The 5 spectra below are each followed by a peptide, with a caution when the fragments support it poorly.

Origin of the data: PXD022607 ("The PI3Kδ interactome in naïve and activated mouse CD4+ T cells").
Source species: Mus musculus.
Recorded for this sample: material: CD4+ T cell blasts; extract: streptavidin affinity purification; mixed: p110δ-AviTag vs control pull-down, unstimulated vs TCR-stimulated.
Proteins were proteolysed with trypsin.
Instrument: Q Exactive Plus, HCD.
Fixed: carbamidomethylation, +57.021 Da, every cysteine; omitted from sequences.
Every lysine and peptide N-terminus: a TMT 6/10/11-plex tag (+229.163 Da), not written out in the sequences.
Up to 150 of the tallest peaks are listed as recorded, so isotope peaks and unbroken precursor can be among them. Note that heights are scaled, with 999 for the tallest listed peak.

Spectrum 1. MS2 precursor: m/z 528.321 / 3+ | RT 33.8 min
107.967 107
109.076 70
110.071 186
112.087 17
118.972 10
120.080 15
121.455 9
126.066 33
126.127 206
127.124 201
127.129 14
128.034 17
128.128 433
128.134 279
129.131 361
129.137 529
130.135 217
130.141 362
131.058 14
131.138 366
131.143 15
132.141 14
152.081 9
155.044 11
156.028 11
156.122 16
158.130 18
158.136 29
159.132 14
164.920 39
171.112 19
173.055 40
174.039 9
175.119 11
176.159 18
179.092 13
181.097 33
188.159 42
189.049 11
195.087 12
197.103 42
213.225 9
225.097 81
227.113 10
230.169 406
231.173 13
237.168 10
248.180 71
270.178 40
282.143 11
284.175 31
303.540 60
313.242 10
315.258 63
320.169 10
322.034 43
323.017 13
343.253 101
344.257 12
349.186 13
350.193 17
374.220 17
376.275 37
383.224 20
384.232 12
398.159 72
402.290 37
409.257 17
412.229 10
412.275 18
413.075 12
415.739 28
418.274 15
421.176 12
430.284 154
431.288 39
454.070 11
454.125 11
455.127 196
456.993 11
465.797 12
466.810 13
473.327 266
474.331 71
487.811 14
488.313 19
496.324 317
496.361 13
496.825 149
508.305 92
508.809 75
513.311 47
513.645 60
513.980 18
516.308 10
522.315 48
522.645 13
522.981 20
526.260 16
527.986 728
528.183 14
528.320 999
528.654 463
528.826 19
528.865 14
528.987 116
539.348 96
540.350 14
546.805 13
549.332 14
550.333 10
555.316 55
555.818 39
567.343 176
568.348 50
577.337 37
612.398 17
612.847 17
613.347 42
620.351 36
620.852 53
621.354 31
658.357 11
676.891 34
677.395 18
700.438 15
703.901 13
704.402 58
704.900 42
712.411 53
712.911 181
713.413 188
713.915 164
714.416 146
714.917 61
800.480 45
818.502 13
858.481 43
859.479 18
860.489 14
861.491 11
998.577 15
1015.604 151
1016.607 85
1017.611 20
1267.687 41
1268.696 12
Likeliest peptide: LSHPTTSRPK as its M+1 isotope (confident)
Ion assignments: imm H at 110.071, imm R-17 at 112.087, tag reporter at 126.127, tag reporter at 127.124, tag reporter at 127.129, tag reporter at 128.128, tag reporter at 128.134, tag reporter at 129.131, tag reporter at 129.137, tag reporter at 130.135, tag reporter at 130.141, tag reporter at 131.138, tag reporter at 131.143, tag reporter isotope at 132.141, cleaved tag at 230.169, cleaved tag isotope at 231.173, y2(2+) at 237.168, b3(2+) at 284.175, a1 at 315.258, b1 at 343.253, b1 isotope at 344.257, b5-18(2+) at 374.220, y1 at 376.275, b5(2+) at 383.224, a2 at 402.290, y5(2+) at 409.257, b2-18 at 412.275, b2 at 430.284, b2 isotope at 431.288, y2 at 473.327, y2 isotope at 474.331, y7(2+) at 508.305, y7(2+) isotope at 508.809, parent-17(3+) at 522.315, parent-17(3+) isotope at 522.645, parent-17(3+) 2nd isotope at 522.981, parent(3+) at 527.986, parent(3+) isotope at 528.320, parent(3+) 2nd isotope at 528.654, parent(3+) 3rd isotope at 528.987, a3 at 539.348, a3 isotope at 540.350, b8-17(2+) at 546.805, b3-18 at 549.332, b3-18 isotope at 550.333, b8(2+) at 555.316, b8(2+) isotope at 555.818, b3 at 567.343, b3 isotope at 568.348, y3-17 at 612.398, y9(2+) at 620.351, y9(2+) isotope at 620.852, y9(2+) 2nd isotope at 621.354, y5-17 at 800.480, y7-17 at 998.577, y7 at 1015.604, y7 isotope at 1016.607, y7 2nd isotope at 1017.611

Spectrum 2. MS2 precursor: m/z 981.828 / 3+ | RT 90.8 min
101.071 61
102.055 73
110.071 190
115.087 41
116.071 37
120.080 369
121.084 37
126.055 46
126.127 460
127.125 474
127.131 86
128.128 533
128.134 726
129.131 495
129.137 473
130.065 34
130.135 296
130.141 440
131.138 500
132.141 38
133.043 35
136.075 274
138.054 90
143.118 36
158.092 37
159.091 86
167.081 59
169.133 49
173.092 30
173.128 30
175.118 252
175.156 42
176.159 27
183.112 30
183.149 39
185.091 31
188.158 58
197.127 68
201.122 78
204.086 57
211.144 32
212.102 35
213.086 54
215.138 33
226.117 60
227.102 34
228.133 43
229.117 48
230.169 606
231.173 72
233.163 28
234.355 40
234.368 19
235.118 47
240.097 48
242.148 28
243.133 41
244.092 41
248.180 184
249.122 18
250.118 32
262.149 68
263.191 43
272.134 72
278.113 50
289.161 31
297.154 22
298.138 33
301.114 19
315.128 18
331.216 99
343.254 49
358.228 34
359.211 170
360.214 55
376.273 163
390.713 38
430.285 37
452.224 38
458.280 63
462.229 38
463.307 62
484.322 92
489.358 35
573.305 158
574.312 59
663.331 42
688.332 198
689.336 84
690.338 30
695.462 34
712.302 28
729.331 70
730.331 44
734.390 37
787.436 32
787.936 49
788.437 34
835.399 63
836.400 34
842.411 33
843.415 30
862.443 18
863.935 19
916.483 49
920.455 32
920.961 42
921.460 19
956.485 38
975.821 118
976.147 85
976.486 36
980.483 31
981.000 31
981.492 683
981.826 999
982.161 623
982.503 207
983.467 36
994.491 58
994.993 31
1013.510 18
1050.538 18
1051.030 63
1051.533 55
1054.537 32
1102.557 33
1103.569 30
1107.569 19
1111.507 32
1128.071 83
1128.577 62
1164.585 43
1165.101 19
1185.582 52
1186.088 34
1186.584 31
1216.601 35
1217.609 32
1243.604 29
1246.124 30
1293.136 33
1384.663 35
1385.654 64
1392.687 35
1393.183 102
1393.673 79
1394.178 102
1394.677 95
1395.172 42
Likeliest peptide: EVDDFFEQ[+0.9840]EKNFLINYYNR as its M+1 isotope (fairly confident)
Ion assignments: imm E at 102.055, imm F at 120.080, imm F isotope at 121.084, tag reporter at 126.127, tag reporter at 127.125, tag reporter at 127.131, tag reporter at 128.128, tag reporter at 128.134, tag reporter at 129.131, tag reporter at 129.137, tag reporter at 130.135, tag reporter at 130.141, tag reporter at 131.138, tag reporter isotope at 132.141, imm Y at 136.075, y1-17 at 158.092, y1 at 175.118, internal IN at 228.133, cleaved tag at 230.169, cleaved tag isotope at 231.173, internal NY-28 at 250.118, y2-17 at 272.134, internal NY at 278.113, y2 at 289.161, a1 at 331.216, b1 at 359.211, b1 isotope at 360.214, a2 at 430.285, y3 at 452.224, b2 at 458.280, b3 at 573.305, b3 isotope at 574.312, b4 at 688.332, b4 isotope at 689.336, b4 2nd isotope at 690.338, y5-17 at 712.302, y5 at 729.331, y5 isotope at 730.331, y10(2+) at 787.436, y10(2+) isotope at 787.936, y10(2+) 2nd isotope at 788.437, b5 at 835.399, b5 isotope at 836.400, y6 at 842.411, y6 isotope at 843.415, b10(2+) at 863.935, y12(2+) at 916.483, b11(2+) at 920.961, b11(2+) isotope at 921.460, parent-17(3+) at 975.821, parent-17(3+) isotope at 976.147, parent-17(3+) 2nd isotope at 976.486, parent(3+) at 981.492, parent(3+) isotope at 981.826, parent(3+) 2nd isotope at 982.161, parent(3+) 3rd isotope at 982.503, b12(2+) at 994.491, b12(2+) isotope at 994.993, b13(2+) at 1051.030, b13(2+) isotope at 1051.533, y14(2+) at 1054.537, y8 at 1102.557, y8 isotope at 1103.569, b14(2+) at 1107.569, b7 at 1111.507, y15(2+) at 1128.071, y15(2+) isotope at 1128.577, b15(2+) at 1164.585, y16(2+) at 1185.582, y16(2+) isotope at 1186.088, y16(2+) 2nd isotope at 1186.584, y9 at 1216.601, y9 isotope at 1217.609, b16(2+) at 1246.124, b18(2+) at 1384.663

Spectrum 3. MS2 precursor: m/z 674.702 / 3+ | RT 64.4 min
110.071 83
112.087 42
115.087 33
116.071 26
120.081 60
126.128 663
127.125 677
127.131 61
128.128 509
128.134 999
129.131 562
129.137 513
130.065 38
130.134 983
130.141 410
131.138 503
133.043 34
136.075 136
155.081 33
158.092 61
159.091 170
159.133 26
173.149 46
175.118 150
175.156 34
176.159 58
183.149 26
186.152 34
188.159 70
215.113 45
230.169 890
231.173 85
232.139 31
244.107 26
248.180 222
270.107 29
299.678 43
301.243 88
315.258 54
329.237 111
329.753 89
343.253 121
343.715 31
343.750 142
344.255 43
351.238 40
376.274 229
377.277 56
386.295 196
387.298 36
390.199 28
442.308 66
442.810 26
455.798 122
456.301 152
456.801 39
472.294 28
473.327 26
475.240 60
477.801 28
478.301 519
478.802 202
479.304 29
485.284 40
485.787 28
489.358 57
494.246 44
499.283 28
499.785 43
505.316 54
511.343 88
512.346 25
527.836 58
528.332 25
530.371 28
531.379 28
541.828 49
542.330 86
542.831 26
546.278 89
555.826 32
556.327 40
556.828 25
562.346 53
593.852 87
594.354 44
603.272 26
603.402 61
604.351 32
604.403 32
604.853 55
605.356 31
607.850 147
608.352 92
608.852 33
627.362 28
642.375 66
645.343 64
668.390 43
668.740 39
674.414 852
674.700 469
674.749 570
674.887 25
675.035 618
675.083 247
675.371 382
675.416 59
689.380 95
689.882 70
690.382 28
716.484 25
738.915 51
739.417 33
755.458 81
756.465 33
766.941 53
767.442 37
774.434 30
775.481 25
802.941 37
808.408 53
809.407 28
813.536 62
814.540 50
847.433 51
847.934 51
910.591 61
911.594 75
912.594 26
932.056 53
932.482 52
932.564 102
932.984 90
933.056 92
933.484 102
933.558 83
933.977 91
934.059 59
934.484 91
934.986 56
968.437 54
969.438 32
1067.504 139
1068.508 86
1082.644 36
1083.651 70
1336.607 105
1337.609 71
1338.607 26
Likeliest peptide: VKPGDVCYVAGWGR (confident)
Ion assignments: imm R-17 at 112.087, tag reporter at 126.128, tag reporter at 127.125, tag reporter at 127.131, tag reporter at 128.128, tag reporter at 128.134, tag reporter at 129.131, tag reporter at 129.137, tag reporter at 130.134, tag reporter at 130.141, tag reporter at 131.138, imm C(cam) at 133.043, imm Y at 136.075, y1-17 at 158.092, imm W at 159.091, y1 at 175.118, y2-17 at 215.113, cleaved tag at 230.169, cleaved tag isotope at 231.173, y2 at 232.139, internal PGD at 270.107, a1 at 301.243, b1 at 329.237, b2(2+) at 343.750, b2(2+) isotope at 344.255, y4 at 475.240, b5(2+) at 478.301, b5(2+) isotope at 478.802, b5(2+) 2nd isotope at 479.304, b6(2+) at 527.836, b6(2+) isotope at 528.332, y5 at 546.278, b7(2+) at 607.850, b7(2+) isotope at 608.352, b7(2+) 2nd isotope at 608.852, internal KPGD at 627.362, y6 at 645.343, parent(3+) at 674.700, parent(3+) isotope at 675.035, parent(3+) 2nd isotope at 675.371, b8(2+) at 689.380, b8(2+) isotope at 689.882, b8(2+) 2nd isotope at 690.382, b9(2+) at 738.915, b9(2+) isotope at 739.417, b10(2+) at 774.434, b11(2+) at 802.941, y7 at 808.408, y7 isotope at 809.407, y13(2+) at 847.433, y13(2+) isotope at 847.934, y8 at 968.437, y8 isotope at 969.438, y9 at 1067.504, y9 isotope at 1068.508, y12 at 1336.607, y12 isotope at 1337.609, y12 2nd isotope at 1338.607

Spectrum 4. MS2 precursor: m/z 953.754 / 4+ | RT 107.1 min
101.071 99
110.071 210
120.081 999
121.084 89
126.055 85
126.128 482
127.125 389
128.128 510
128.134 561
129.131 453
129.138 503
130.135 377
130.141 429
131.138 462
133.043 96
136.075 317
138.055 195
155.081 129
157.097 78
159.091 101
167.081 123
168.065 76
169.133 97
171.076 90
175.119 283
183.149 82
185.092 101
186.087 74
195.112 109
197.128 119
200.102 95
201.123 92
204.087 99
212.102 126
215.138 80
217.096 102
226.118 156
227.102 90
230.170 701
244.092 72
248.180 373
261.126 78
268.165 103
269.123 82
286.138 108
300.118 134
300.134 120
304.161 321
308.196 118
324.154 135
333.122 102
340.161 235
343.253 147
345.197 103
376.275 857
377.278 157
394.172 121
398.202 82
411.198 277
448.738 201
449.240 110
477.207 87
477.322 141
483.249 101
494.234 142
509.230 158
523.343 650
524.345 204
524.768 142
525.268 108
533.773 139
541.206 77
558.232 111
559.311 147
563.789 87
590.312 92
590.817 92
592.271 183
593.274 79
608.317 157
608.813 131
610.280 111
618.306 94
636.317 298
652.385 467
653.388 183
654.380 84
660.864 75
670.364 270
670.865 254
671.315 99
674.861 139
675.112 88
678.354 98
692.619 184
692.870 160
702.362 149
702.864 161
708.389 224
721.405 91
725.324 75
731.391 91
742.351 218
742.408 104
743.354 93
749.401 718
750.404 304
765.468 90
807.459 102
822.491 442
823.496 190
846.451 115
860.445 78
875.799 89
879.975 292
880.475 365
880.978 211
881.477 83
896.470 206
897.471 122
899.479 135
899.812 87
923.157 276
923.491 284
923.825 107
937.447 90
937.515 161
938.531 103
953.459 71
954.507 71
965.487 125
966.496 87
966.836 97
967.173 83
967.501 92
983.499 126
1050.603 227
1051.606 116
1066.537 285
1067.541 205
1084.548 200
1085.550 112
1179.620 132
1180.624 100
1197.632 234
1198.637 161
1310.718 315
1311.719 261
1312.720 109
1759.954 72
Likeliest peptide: DFGSIFSTLLPGANAM[+15.9949]LAPPEGQTVLDGLEFK as its M+2 isotope (tentative); else DFGSIFSTLLP[+15.9949]GANAMLAPPEGQTVLDGLEFK as its M+2 isotope (doubtful); else DFGSIFSTLLPGAN[+0.9840]AM[+15.9949]LAPPEGQTVLDGLEFK as its M+1 isotope (doubtful)
Ion assignments for the leading candidate: imm Q at 101.071, imm F at 120.081, imm F isotope at 121.084, tag reporter at 126.128, tag reporter at 127.125, tag reporter at 128.128, tag reporter at 128.134, tag reporter at 129.131, tag reporter at 129.138, tag reporter at 130.135, tag reporter at 130.141, tag reporter at 131.138, internal PGA at 226.118, cleaved tag at 230.170, internal LPG at 268.165, internal LDG at 286.138, internal PPE at 324.154, internal NAM[+15.9949] at 333.122, internal PGAN at 340.161, b1 at 345.197, y1 at 376.275, y1 isotope at 377.278, internal PGANA at 411.198, internal IFST at 449.240, internal PPEGQ at 509.230, y2 at 523.343, y2 isotope at 524.345, internal PGANAM[+15.9949] at 558.232, internal PPEGQT at 610.280, b4-18 at 618.306, b4 at 636.317, y3 at 652.385, y3 isotope at 653.388, a5 at 721.405, b5-18 at 731.391, b5 at 749.401, b5 isotope at 750.404, y4 at 765.468, y5 at 822.491, y5 isotope at 823.496, y14(2+) at 879.975, y14(2+) isotope at 880.475, y14(2+) 2nd isotope at 880.978, y14(2+) 3rd isotope at 881.477, b6 at 896.470, b6 isotope at 897.471, y6 at 937.515, b7-18 at 965.487, b7-18 isotope at 966.496, b7-18 2nd isotope at 967.501, b7 at 983.499, y7 at 1050.603, y7 isotope at 1051.606, b8-18 at 1066.537, b8-18 isotope at 1067.541, b8 at 1084.548, b8 isotope at 1085.550, b9-18 at 1179.620, b9-18 isotope at 1180.624, b9 at 1197.632, b9 isotope at 1198.637, b10 at 1310.718, b10 isotope at 1311.719, b10 2nd isotope at 1312.720

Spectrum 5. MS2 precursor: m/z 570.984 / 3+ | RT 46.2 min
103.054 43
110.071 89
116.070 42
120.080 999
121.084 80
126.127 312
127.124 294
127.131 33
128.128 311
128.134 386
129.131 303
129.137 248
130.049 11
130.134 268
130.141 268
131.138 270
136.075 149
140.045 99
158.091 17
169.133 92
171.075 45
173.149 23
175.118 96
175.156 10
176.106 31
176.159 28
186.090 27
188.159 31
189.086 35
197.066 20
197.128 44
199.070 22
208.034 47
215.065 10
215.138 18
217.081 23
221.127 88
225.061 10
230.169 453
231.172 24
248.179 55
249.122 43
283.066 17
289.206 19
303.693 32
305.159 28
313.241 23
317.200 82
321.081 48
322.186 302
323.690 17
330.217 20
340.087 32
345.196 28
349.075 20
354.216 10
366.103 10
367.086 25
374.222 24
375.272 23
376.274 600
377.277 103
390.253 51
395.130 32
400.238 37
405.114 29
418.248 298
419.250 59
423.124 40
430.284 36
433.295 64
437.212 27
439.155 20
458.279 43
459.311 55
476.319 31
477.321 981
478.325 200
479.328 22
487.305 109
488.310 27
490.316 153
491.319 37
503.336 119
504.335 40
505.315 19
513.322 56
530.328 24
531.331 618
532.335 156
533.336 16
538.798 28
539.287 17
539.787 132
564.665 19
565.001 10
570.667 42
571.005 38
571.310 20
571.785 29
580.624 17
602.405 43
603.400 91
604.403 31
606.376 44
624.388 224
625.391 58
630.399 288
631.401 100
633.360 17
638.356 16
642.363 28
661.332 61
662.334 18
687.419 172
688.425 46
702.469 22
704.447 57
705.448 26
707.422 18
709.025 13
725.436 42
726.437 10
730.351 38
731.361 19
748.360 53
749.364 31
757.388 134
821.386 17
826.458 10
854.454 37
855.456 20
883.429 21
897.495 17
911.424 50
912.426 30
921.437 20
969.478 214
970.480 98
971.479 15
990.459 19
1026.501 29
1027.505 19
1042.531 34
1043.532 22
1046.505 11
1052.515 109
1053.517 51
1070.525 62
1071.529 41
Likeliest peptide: QSTDSYPVIGGK as its M+1 isotope (fairly confident)
Ion assignments: tag reporter at 126.127, tag reporter at 127.124, tag reporter at 127.131, tag reporter at 128.128, tag reporter at 128.134, tag reporter at 129.131, tag reporter at 129.137, tag reporter at 130.134, tag reporter at 130.141, tag reporter at 131.138, imm Y at 136.075, cleaved tag at 230.169, cleaved tag isotope at 231.172, y1 at 376.274, y1 isotope at 377.277, y2 at 433.295, y3 at 490.316, y3 isotope at 491.319, y4 at 603.400, y4 isotope at 604.403, b4 at 661.332, b4 isotope at 662.334, y5 at 702.469, b5-18 at 730.351, b5-18 isotope at 731.361, b5 at 748.360, b5 isotope at 749.364, a6 at 883.429, b6 at 911.424, b6 isotope at 912.426, b7-18 at 990.459